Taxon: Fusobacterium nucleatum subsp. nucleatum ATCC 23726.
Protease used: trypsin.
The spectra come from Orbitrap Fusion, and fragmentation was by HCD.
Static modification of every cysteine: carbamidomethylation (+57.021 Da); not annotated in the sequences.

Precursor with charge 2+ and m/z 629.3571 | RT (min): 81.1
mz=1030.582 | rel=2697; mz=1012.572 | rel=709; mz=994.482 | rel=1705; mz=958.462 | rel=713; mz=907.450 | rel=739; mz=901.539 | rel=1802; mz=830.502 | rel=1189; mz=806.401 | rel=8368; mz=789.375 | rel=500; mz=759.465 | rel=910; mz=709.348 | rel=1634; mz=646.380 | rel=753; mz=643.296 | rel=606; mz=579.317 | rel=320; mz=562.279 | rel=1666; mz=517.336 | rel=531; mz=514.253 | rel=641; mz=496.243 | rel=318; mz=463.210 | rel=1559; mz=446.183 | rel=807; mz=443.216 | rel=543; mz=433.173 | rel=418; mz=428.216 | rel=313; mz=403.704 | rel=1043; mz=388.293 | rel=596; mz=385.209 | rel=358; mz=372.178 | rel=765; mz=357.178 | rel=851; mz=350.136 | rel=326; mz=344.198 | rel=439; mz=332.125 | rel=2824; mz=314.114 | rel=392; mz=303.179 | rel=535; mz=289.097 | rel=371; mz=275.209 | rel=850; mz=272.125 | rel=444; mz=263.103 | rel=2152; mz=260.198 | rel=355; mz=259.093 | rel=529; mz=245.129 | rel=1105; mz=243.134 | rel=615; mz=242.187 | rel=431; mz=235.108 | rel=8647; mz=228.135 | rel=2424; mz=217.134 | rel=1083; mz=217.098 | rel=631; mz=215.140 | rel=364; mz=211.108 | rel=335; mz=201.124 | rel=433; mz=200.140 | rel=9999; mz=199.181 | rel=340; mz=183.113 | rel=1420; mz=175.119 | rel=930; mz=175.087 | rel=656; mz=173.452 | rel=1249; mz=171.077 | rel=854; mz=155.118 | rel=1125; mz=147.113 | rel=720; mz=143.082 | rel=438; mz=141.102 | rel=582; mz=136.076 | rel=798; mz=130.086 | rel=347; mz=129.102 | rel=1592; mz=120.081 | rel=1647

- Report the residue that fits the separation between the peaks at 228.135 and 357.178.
  The distance between the peaks is 129.043, which fits the residue mass of glutamate (E), 129.043.

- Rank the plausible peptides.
  NIEAAIEELKK (99%)

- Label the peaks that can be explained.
  200.140 a2, 1030.582 y9, 228.135 b2, 901.539 y8, 129.102 y1-H2O, 830.502 y7, 759.465 y6, 357.178 b3, 275.209 y2, 372.178 internal IEE, 646.380 y5, 147.113 y1, 1012.572 y9-H2O, 388.293 y3, 443.216 internal AIEE, 517.336 y4, 272.125 internal EAA, 385.209 internal IEAA, 130.086 y1-NH3, 211.108 b2-NH3, 428.216 b4
Likely also present: DFSTPFVCGAR, charge 2, m/z 628.79; its peaks: 175.119 y1, 263.103 b2, 303.179 y3, 350.136 b3, 463.210 y4, 562.279 y5, 709.348 y6, 806.401 y7, 907.450 y8, 994.482 y9